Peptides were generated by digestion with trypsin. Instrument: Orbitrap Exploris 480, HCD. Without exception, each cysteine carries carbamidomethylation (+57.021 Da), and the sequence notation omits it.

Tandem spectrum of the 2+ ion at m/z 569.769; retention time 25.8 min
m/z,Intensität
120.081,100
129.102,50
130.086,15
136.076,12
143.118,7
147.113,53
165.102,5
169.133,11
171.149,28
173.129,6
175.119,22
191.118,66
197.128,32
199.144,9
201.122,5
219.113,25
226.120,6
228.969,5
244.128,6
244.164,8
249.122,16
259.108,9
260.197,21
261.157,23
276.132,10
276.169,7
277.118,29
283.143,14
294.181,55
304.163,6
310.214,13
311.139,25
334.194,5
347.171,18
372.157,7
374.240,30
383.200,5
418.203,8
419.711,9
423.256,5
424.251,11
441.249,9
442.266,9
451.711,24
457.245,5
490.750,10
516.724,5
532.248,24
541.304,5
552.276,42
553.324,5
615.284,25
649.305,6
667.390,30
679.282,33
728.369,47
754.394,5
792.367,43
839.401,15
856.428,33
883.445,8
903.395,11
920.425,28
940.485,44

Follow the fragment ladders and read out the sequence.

The precursor ion at m/z 569.769 carries charge 2+, so its neutral mass is 1137.523 Da.

The y ladder begins at 19.018 (water plus a proton) and is read from the C-terminus:
y1 175.119: +156.101 = R
y2 304.163: +129.044 = E
y3 418.203: +114.040 = N
y4 532.248: +114.045 = N
y5 679.282: +147.034 = M(+15.99)
y6 792.367: +113.085 = L/I
y7 920.425: +128.058 = Q
Delta mass, final y ion to intact peptide (MH+): 218.11 = tentatively A + F, order unknown

b ladder as read from the N-terminus, with a proton (1.007) as the base:
b2 219.113: +218.106 = tentatively A + F, order unknown
b3 347.171: +128.058 = Q

Partial sequence: (218.106 Da)QLM[Oxidation]NNER. L stands for leucine or isoleucine, which have the same mass.

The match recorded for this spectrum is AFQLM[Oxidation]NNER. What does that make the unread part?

AF accounts for the 218.106 gap (calc. 218.106).
Calculated mass 1137.524 Da; observed 1137.523 Da.

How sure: confident, 99%
Ions assigned: 120.081 = immonium F, 175.119 = y1, 191.118 = a2, 219.113 = b2, 304.163 = y2, 347.171 = b3, 418.203 = y3, 451.711 = y7-H2O(2+), 532.248 = y4, 615.284 = y5-CH4SO, 679.282 = y5, 728.369 = y6-CH4SO, 792.367 = y6, 856.428 = y7-CH4SO, 903.395 = y7-NH3, 920.425 = y7